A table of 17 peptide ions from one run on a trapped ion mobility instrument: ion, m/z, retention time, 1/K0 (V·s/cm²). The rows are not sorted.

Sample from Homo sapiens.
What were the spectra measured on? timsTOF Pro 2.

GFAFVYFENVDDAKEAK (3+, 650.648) RT 47.2 min; 1/K0 = 0.920
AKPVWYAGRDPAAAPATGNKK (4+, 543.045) RT 14.1 min; 1/K0 = 0.883
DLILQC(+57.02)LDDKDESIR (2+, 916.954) RT 39.1 min; 1/K0 = 1.192
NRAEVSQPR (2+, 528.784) RT 5.9 min; 1/K0 = 0.882
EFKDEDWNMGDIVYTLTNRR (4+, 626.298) RT 54.9 min; 1/K0 = 0.907
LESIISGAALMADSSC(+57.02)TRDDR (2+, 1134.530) RT 41.2 min; 1/K0 = 1.384
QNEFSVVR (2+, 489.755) RT 18.0 min; 1/K0 = 0.848
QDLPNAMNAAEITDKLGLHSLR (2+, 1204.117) RT 49.6 min; 1/K0 = 1.294
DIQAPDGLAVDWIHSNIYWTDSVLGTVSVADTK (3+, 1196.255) RT 62.5 min; 1/K0 = 1.161
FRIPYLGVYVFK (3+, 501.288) RT 57.5 min; 1/K0 = 0.815
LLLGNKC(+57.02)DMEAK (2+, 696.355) RT 17.9 min; 1/K0 = 1.034
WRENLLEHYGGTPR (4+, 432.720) RT 22.9 min; 1/K0 = 0.798
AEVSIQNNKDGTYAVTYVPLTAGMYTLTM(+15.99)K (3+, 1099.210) RT 53.8 min; 1/K0 = 1.328
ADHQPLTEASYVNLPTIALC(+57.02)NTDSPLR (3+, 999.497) RT 53.9 min; 1/K0 = 1.076
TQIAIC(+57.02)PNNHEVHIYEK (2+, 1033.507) RT 23.2 min; 1/K0 = 1.200
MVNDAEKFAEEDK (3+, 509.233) RT 15.1 min; 1/K0 = 0.821
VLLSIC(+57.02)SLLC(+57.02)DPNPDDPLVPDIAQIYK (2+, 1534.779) RT 62.9 min; 1/K0 = 1.471